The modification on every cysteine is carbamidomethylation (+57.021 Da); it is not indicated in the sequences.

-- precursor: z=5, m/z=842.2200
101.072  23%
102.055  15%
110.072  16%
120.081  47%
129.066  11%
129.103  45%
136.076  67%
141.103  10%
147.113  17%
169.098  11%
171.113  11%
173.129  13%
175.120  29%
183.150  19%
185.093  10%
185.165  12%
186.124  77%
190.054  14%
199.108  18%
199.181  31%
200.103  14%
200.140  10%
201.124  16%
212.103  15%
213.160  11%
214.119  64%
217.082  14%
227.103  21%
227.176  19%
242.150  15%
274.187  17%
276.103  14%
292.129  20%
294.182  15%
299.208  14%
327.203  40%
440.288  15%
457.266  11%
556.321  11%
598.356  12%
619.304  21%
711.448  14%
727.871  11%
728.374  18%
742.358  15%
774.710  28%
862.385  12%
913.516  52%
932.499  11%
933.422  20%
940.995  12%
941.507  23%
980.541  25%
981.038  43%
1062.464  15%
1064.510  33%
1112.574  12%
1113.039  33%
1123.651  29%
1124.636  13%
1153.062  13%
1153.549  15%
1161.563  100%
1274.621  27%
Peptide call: ILGGVISAISEAAAQYNPEPPPPRTHYSNIEANESEEVR via the M+1 peak
Confidence: 80%
Annotation: {"y1": 175.120, "y2": 274.187, "y5": 619.304, "y7": 862.385, "y8": 933.422, "y9": 1062.464, "y18++": 1064.510, "y19++": 1113.039, "y19+++": 742.358, "y20++": 1161.563, "y20+++": 774.710, "y22++": 1274.621, "b2": 227.176, "b5": 440.288, "b8": 711.448, "y20-NH3++": 1153.062, "a2": 199.181, "internal-GGV": 214.119, "internal-LGGV": 327.203, "Q immonium": 101.072, "E immonium": 102.055, "H immonium": 110.072, "Y immonium": 136.076}

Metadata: Organism(s): Homo sapiens. Recorded for this sample: material: peripheral blood mononuclear cells; treatment: untreated control; extract: cytoplasmic proteins; method: LC-MS/MS, Q Exactive. The peptides result from digestion with trypsin. Tandem mass spectra were obtained by HCD.